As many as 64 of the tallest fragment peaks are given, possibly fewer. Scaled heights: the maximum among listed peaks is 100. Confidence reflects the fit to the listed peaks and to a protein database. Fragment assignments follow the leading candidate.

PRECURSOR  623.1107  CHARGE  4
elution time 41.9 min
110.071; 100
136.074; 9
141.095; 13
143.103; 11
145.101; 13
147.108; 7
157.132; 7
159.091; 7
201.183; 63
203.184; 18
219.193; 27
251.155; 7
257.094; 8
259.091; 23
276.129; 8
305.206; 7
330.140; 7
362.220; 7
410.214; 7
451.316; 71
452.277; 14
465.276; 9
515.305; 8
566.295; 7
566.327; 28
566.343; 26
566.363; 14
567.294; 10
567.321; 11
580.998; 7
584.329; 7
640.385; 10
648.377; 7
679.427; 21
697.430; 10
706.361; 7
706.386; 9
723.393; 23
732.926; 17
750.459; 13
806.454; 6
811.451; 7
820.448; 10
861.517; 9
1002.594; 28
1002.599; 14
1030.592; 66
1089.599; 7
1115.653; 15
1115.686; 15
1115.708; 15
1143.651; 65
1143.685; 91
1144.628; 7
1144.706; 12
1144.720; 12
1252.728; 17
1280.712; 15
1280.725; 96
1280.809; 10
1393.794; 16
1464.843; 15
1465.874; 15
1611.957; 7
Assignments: y(1) at 451.316 | y(2) at 566.343 | y(3) at 679.427 | y(4) at 750.459 | b(1) at 452.277 | b(2) at 567.294 | b(3) at 723.393 | b(4) at 820.448 | b(6) at 1030.592 | b(7) at 1143.685 | b(8) at 1280.725 | b(9) at 1393.794 | b(9)++ at 697.430 | b(9)+++ at 465.276 | b(10) at 1464.843 | b(10)++ at 732.926 | b(11) at 1611.957 | b(11)++ at 806.454 | b(3)-NH3 at 706.386 | a(6) at 1002.594 | a(8) at 1252.728 | internal FQ at 276.129 | imm(H) at 110.071
Likeliest peptide: (itraq8)-FDRPPLLHLAFQALDK(itraq8), 99%
Mods: an iTRAQ 8-plex tag on the N-terminus and an iTRAQ 8-plex tag on K16; Molecular formula: C103[13C]14H185N29[15N]2O28; Precursor mass error: -11.2 ppm; Share of listed intensity explained: 55%; Bond coverage: 14 of 15; Precursor neutral mass: 2488.414 Da; Order taken from the database: P5-L6

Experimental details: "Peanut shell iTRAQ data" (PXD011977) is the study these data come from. In terms of species, the sample is from Arachis hypogaea. Conditions of this sample: run type: fraction series; material: shell; extract: high-pH reversed-phase peptide fraction; itraq channels: mixed treatment conditions. The sample was digested using trypsin. Measured on TripleTOF 5600.